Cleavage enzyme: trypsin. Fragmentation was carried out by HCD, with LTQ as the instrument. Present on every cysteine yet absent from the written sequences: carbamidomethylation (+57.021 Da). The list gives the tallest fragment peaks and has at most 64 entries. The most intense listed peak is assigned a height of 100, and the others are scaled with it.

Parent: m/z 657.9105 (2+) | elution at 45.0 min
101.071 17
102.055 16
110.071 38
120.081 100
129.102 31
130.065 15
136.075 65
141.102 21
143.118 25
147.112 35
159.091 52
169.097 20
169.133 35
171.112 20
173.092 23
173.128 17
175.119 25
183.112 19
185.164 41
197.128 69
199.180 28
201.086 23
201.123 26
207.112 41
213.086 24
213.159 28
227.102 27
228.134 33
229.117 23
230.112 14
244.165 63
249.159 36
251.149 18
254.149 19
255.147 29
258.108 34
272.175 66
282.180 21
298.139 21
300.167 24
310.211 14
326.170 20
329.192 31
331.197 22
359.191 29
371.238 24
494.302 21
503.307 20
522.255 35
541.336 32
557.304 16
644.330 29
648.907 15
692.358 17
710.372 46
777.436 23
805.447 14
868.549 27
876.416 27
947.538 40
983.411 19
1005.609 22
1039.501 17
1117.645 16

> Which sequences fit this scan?
- PVIHTLLPLSPK - firm

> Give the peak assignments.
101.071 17 none
102.055 16 none
110.071 38 immonium H
120.081 100 none
129.102 31 y1-H2O
130.065 15 none
136.075 65 none
141.102 21 none
143.118 25 none
147.112 35 y1
159.091 52 none
169.097 20 none
169.133 35 a2
171.112 20 none
173.092 23 none
173.128 17 none
175.119 25 none
183.112 19 none
185.164 41 none
197.128 69 b2
199.180 28 none
201.086 23 none
201.123 26 none
207.112 41 none
213.086 24 none
213.159 28 none
227.102 27 none
228.134 33 none
229.117 23 none
230.112 14 none
244.165 63 y2
249.159 36 none
251.149 18 none
254.149 19 none
255.147 29 none
258.108 34 none
272.175 66 none
282.180 21 none
298.139 21 none
300.167 24 none
310.211 14 b3
326.170 20 none
329.192 31 none
331.197 22 y3
359.191 29 none
371.238 24 none
494.302 21 y9-H2O²⁺
503.307 20 y9²⁺
522.255 35 none
541.336 32 y5
557.304 16 none
644.330 29 none
648.907 15 prec-H2O²⁺
692.358 17 none
710.372 46 none
777.436 23 none
805.447 14 none
868.549 27 y8
876.416 27 none
947.538 40 none
983.411 19 none
1005.609 22 y9
1039.501 17 none
1117.645 16 none